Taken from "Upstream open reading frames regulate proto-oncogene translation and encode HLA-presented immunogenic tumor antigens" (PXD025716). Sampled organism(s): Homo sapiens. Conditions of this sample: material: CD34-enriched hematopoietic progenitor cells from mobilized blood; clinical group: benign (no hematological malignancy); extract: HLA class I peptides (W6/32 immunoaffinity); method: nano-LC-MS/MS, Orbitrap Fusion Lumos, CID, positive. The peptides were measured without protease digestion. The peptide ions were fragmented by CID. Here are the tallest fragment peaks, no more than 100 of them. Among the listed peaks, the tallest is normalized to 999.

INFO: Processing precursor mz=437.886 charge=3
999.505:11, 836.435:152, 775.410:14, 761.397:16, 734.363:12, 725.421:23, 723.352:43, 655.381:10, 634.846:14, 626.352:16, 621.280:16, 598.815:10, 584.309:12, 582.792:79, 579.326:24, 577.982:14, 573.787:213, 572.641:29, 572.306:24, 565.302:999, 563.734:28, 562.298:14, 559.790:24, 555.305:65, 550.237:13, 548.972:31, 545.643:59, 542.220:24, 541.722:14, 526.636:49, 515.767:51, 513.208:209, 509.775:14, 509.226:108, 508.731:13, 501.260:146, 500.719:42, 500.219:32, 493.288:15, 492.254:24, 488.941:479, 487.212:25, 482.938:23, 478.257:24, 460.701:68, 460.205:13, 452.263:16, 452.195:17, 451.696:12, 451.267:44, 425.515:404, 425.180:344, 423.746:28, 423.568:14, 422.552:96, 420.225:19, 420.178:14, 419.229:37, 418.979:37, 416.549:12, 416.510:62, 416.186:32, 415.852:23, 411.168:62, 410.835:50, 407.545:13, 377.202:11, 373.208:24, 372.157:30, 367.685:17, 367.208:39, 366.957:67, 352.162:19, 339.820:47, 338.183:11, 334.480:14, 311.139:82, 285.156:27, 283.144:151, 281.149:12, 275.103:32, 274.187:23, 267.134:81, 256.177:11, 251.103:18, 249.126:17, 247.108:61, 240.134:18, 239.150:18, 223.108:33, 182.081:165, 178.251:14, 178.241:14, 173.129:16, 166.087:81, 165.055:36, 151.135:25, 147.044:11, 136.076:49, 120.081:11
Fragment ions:
166.087 y1
501.260 y8^2
582.792 y9^2
311.139 b2
492.254 b8^2
573.787 b9^2
372.157 y6-NH3^2
283.144 a2
120.081 Imm-F
136.076 Imm-Y
First choice: FYLKMKGDYF (confidence 90%)
PTMs: none; Elemental formula: C65H90N12O15S; Monoisotopic mass: 1310.6369 Da; Intensity explained: 15%; Order not shown by the fragments: L3-D8
Looks chimeric with: WRYDLQIRY/3 at m/z 438.23, with y1 182.081, y2 338.183, y3 451.267, y4 579.326, b4 621.280, b5 734.363